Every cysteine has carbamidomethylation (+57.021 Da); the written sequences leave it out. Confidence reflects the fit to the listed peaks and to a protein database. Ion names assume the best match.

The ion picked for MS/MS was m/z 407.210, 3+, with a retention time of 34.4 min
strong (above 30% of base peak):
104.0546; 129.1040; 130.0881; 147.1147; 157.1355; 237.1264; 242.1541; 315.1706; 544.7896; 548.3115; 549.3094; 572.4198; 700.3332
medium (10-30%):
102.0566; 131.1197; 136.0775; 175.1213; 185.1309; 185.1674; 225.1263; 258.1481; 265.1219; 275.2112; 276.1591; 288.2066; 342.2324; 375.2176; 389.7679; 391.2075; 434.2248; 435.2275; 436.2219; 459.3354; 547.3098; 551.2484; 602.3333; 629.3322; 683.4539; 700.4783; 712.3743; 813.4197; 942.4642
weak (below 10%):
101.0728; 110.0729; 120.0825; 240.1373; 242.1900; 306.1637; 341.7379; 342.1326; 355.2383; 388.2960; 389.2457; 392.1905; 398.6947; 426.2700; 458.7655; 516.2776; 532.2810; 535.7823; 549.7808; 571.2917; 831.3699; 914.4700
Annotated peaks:
ion	m/z
imm. E	102.0566
imm. M	104.0546
y1-H2O	129.1040
y1-NH3	130.0881
y1	147.1147
y2-H2O	258.1481
y2	276.1591
y3	389.2457
y7 2+	458.7655
y8 2+	516.2776
y9-H2O 2+	535.7823
y9 2+	544.7896
b7	831.3699
ID: MGDRLEEIEK
ID confidence: 0.99
Modifications: none | Molecular formula: C50H86N14O19S | Theoretical neutral mass: 1218.5914 Da | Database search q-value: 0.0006 | Protein's organism: Carnobacterium divergens | Precursor neutral mass: 1218.608 Da
Probable second peptide in the scan: IQLALKK (2+), giving b2 242.1541, y2 275.2112, b3 355.2383, y3 388.2960, y4 459.3354, y5 572.4198, y6 700.4783

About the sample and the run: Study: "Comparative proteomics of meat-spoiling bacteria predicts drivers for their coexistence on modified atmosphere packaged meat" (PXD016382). Sample conditions: material: bacterial cells; medium: meat simulation medium; time: exponential growth phase. The proteins had been digested by trypsin. Precursors were fragmented using HCD; instrument: Q Exactive HF-X.